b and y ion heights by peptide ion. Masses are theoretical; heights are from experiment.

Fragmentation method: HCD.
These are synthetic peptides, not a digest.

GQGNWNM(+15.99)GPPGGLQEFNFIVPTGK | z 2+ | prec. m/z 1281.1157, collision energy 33
147.113	4 = y1
186.087	5 = b2
204.134	18 = y2
243.109	3 = b3
305.182	16 = y3
357.152	3 = b4
402.235	100 = y4
501.303	20 = y5
1151.609	4 = y10
1700.901	6 = y16

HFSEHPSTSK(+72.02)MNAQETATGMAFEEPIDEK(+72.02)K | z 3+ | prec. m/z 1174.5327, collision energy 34
147.113	21 = y1
285.135	34 = b2
347.229	44 = y2
476.271	13 = y3
501.209	15 = b4
591.298	30 = y4
638.268	48 = b5
671.298	22 = b11^2+
728.320	24 = b12^2+
763.838	42 = b13^2+
801.435	100 = y6
892.389	17 = b15^2+
930.478	13 = y7
978.431	13 = b17^2+
1059.520	16 = y8
1206.589	31 = y9
1277.626	19 = y10
1465.688	21 = y12
1566.736	17 = y13
1738.820	17 = y15

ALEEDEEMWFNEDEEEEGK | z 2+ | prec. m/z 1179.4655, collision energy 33
147.113	23 = y1
185.128	69 = b2
204.134	49 = y2
314.171	29 = b3
333.177	37 = y3
443.214	14 = b4
462.219	40 = y4
558.241	16 = b5
591.262	47 = y5
720.305	47 = y6
816.326	32 = b7
835.332	42 = y7
964.374	23 = y8
1078.417	99 = y9
1225.485	100 = y10
1411.565	82 = y11
1542.605	28 = y12